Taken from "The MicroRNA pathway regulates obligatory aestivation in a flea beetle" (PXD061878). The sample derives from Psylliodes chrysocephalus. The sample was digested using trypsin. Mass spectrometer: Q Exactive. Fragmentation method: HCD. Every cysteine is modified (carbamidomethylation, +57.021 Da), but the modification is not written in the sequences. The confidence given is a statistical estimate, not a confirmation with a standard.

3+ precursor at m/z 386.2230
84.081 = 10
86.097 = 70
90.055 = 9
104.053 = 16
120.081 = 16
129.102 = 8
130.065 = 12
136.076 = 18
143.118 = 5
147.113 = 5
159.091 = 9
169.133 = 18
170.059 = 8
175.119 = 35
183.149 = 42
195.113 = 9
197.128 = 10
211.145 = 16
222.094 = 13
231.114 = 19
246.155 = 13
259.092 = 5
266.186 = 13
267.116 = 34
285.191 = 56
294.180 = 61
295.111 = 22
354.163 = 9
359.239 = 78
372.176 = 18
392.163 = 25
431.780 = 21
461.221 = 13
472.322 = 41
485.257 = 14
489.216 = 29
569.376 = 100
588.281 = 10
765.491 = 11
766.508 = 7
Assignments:
m/z 175.12: y1 +R
m/z 246.16: y2 +A
m/z 359.24: y3 +I
m/z 472.32: y4 +I
m/z 569.38: y5 +P
m/z 285.19: y5^2
m/z 765.49: y7 +PV
m/z 431.78: y8^2 +P
m/z 295.11: b2 +MY
m/z 392.16: b3 +P
m/z 489.22: b4 +P
m/z 588.28: b5 +V
m/z 267.12: a2
m/z 461.22: a4
m/z 169.13: internal-PV-28
m/z 183.15: internal-PI-28
m/z 195.11: internal-PP
m/z 197.13: internal-PV
m/z 211.15: internal-PI
m/z 294.18: internal-PPV
m/z 86.10: immonium L/I
m/z 104.05: immonium M
m/z 136.08: immonium Y
Call: MYPPVPIIAR
ID confidence: confident, 99%
Mods: none; Precursor mass error: -0.2 ppm; Cleavages seen: 8 of 9; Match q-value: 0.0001; Source protein: Cytochrome P450 (PSYICH_LOCUS5171, A0A9P0CLY5); Position in protein: 424-433; Precursor neutral mass: 1155.647 Da; Order not shown by the fragments: M1-Y2